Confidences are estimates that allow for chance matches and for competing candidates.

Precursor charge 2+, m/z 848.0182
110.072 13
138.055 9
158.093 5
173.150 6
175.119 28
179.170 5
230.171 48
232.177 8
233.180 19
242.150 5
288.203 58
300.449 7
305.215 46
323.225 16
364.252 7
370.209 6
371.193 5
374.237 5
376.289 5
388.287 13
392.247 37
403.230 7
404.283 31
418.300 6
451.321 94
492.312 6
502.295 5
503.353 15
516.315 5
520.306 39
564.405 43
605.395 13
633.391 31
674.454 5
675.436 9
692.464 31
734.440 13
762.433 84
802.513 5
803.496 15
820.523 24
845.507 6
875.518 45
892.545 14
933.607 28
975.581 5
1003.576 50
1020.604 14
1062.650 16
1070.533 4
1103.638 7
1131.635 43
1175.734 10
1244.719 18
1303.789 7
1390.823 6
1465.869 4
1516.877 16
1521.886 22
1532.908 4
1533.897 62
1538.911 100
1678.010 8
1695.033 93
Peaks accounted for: 451.321 = y(1) +K[TMTpro] | 564.405 = y(2) +L | 692.464 = y(3) +Q | 820.523 = y(4) +Q | 933.607 = y(5) +L | 1062.650 = y(6) +E | 1175.734 = y(7) +L | 1303.789 = y(8) +Q | 392.247 = b(1) +[TMTpro]-S | 520.306 = b(2) +Q | 633.391 = b(3) +L | 762.433 = b(4) +E | 875.518 = b(5) +L | 1003.576 = b(6) +Q | 1131.635 = b(7) +Q | 1244.719 = b(8) +L | 674.454 = y(3)-18 | 675.436 = y(3)-17 | 802.513 = y(4)-18 | 803.496 = y(4)-17 | 502.295 = b(2)-18 | 364.252 = a(1) | 492.312 = a(2) | 605.395 = a(3) | 734.440 = a(4) | 975.581 = a(6) | 1103.638 = a(7) | 1695.033 = p | 242.150 = QL internal | 370.209 = LQQ internal | 371.193 = QLE internal | 305.215 = cleaved tag
Rank 1: [TMTpro]-SQLELQQLK[TMTpro]
Probability correct: 0.99
Modified residues: a TMTpro tag on the N-terminus and a TMTpro tag on K9 | Theoretical neutral mass: 1694.0224 Da | Intensity explained: 60% | Bonds covered: 8 of 8 | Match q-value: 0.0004 | Source protein: Breast cancer anti-estrogen resistance protein 1 (BCAR1, P56945) | Residues: 694-702 | Precursor neutral mass: 1694.022 Da

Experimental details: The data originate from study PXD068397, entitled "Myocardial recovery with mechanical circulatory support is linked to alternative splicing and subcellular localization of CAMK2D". The sample under study is from Homo sapiens. Digestion protease: trypsin. MS/MS acquired on Q Exactive HF-X. Note that fragments of known charge are reported as if singly charged.